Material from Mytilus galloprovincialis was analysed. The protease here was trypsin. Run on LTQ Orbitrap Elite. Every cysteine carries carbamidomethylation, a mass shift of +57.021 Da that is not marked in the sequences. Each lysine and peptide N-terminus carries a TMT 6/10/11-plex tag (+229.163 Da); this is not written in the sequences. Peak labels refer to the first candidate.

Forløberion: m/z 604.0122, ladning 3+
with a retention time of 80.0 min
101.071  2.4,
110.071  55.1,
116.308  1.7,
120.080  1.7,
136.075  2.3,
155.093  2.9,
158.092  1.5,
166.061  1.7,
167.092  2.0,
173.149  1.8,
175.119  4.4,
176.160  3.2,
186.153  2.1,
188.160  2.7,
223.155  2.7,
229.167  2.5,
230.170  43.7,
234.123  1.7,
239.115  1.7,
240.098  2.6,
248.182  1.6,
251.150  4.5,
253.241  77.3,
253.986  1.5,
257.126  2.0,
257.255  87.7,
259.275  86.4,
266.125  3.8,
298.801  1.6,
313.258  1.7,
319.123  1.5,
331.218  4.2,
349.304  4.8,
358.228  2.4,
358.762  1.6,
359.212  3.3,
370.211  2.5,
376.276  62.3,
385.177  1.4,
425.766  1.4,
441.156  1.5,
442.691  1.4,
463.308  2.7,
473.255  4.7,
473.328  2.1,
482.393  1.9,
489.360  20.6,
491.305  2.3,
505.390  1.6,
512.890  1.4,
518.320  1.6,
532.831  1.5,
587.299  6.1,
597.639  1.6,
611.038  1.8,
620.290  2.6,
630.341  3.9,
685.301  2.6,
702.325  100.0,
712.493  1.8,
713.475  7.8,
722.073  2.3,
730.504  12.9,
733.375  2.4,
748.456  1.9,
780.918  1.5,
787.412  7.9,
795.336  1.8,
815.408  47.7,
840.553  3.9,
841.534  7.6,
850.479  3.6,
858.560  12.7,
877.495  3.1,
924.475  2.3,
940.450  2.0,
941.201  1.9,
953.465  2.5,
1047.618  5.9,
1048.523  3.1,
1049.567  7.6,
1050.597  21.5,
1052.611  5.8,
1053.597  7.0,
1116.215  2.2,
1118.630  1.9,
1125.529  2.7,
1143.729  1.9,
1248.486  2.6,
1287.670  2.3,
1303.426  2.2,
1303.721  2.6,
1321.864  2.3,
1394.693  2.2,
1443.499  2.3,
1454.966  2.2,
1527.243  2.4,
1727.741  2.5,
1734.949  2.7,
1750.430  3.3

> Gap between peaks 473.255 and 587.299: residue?
Gap: 114.044 | Match: asparagine (N) | Residue mass: 114.043

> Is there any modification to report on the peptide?
No.

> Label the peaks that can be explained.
{"101.071": "imm. Q", "110.071": "imm. H", "230.170": "whole tag", "331.218": "a1", "359.212": "b1", "370.211": "int(QQL)", "376.276": "y1", "473.255": "b2", "489.360": "y2", "587.299": "b3", "685.301": "b4-NH3", "702.325": "b4", "712.493": "y4-H2O", "713.475": "y4-NH3", "730.504": "y4", "787.412": "a5", "815.408": "b5", "841.534": "y5-NH3", "858.560": "y5"}

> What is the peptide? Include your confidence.
  ENNDLHQQLIK, probability 99%

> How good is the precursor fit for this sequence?
The calculated m/z comes out at 604.0123, for an error of -0.1 ppm.